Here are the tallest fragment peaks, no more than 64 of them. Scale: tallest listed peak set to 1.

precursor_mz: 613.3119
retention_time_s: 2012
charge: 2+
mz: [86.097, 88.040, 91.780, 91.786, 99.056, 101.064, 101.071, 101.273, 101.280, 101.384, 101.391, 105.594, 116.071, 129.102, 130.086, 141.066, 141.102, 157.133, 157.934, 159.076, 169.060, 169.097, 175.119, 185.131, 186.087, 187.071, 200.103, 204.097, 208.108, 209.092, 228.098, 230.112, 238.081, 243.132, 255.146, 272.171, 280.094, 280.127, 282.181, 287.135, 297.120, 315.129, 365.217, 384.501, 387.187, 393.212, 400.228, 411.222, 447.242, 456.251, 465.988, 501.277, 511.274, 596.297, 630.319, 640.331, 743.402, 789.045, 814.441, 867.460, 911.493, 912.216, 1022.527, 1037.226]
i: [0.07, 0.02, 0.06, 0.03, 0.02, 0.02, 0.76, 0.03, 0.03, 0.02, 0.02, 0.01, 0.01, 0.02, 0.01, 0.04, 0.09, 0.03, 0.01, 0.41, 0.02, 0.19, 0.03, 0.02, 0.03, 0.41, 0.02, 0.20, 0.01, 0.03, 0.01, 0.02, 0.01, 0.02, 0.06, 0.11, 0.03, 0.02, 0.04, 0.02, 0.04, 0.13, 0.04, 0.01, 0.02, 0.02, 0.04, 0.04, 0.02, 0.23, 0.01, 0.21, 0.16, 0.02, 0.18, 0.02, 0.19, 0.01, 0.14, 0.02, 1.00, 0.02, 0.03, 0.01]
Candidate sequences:
* DAQPALETQPR: secure
Modified residues: none
Chemical formula: C51H84N16O19
Calculated monoisotopic mass: 1224.6099 Da
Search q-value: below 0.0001
Protein match: Soluble lamin-associated protein of 75 kDa (Fam169a, Q5XG69)
Organism: Mus musculus
Neutral mass: 1224.609 Da
Stretches of unproven order: D1-A2
Identified fragments: 86.097 Imm-L/I; 88.040 a1; 101.071 Imm-Q; 141.102 PA-CO internal; 159.076 a2; 169.060 b2-H2O; 169.097 PA internal; 175.119 y1; 187.071 b2; 200.103 AQ internal; 230.112 TQ internal; 243.132 LE internal; 255.146 y2-NH3; 272.171 y2; 282.181 PAL internal; 287.135 a3; 297.120 b3-H2O; 315.129 b3; 400.228 y3; 411.222 PALE internal; 447.242 y8-H2O++; 456.251 y8++; 501.277 y4; 511.274 y9-H2O++; 596.297 b6; 630.319 y5; 640.331 PALETQ internal; 743.402 y6; 814.441 y7; 911.493 y8; 1022.527 y9-NH3

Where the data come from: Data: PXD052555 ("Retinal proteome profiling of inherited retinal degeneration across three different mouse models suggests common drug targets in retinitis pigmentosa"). Species sampled: Mus musculus. Retinal proteomes of inherited retinal degeneration mouse models were compared with age- and sex-matched wild-type mice to find shared disease pathways and possible drug targets in retinitis pigmentosa. This set holds the rd10 cohort reared in darkness to postnatal day 28, then moved to cyclic light and sampled at postnatal day 38, with 6 rd10 and 6 wild-type retinas analysed by data-dependent acquisition. Frozen retinas ground in liquid nitrogen, lysed in SDC buffer, reduced with TCEP, alkylated with chloroacetamide, digested with Lys-C and trypsin, desalted on C18; label-free DDA LC-MS/MS on Q Exactive, MaxQuant/MaxLFQ quantification. The peptides result from digestion with trypsin. Fragmentation by HCD; spectra measured on Q Exactive.